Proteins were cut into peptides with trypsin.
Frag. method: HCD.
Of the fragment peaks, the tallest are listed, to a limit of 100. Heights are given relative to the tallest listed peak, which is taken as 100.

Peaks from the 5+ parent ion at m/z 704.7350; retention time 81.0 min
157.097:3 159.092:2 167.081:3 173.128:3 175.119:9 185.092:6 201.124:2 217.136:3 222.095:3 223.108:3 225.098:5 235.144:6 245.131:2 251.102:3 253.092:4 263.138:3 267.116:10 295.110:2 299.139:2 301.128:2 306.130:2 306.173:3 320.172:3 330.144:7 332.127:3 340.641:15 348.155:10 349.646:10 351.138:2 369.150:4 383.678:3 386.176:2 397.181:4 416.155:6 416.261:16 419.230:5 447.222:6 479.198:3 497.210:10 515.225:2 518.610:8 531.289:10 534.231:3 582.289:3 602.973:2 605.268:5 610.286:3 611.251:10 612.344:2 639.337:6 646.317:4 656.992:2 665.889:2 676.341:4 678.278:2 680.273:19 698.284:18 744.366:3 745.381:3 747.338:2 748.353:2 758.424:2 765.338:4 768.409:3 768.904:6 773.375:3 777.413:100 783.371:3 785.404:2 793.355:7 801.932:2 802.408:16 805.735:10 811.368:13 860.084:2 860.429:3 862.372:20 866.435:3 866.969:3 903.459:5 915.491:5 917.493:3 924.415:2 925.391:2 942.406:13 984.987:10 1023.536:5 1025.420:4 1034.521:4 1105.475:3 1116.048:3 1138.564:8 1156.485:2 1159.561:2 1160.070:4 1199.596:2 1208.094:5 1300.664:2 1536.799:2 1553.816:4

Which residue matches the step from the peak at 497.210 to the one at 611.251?
Peak-to-peak difference 114.041; matches asparagine (N), residue mass 114.043.

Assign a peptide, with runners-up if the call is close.
HSGSQNSIMYPSYVYHDPRTFHLGVDDIQR
Estimated probability: 99%

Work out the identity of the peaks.
internal-GV 157.097, internal-PS-H2O 167.081, internal-SI-CO 173.128, y1 175.119, internal-PS 185.092, internal-SI 201.124, internal-IM-CO 217.136, internal-SY-CO 223.108, b2 225.098, internal-YV-CO 235.144, internal-IM 245.131, internal-SY 251.102, internal-HD 253.092, internal-YV 263.138, internal-MY-CO 267.116, internal-MY 295.110, internal-YH 301.128, b6++ 306.130, internal-YPS-H2O 330.144, b7-H2O++ 340.641, internal-YPS 348.155, b7++ 349.646, b4-H2O 351.138, b4 369.150, b8-H2O++ 397.181, internal-YHD 416.155, y3 416.261, internal-PSYV 447.222, b5-H2O 479.198, b5 497.210, internal-VYHD 515.225, y13+++ 518.610, y4 531.289, internal-PSYVY 610.286, b6 611.251, internal-PRTFH 639.337, y5 646.317, y16+++ 656.992, b7-H2O 680.273, b7 698.284, y18+++ 744.366, y6 745.381, y13-H2O++ 768.409, y13-NH3++ 768.904, y19+++ 773.375, y13++ 777.413, a8 783.371, b8-H2O 793.355, y7 802.408, y20+++ 805.735, b8 811.368, y21+++ 860.084, y15++ 903.459, y8 915.491, b9-NH3 925.391, b9 942.406, y16++ 984.987, y17++ 1034.521, b10 1105.475, y18++ 1116.048, y19++ 1159.561, y19++ isotope 1160.070, y20++ 1208.094, y11 1300.664, y13-NH3 1536.799, y13 1553.816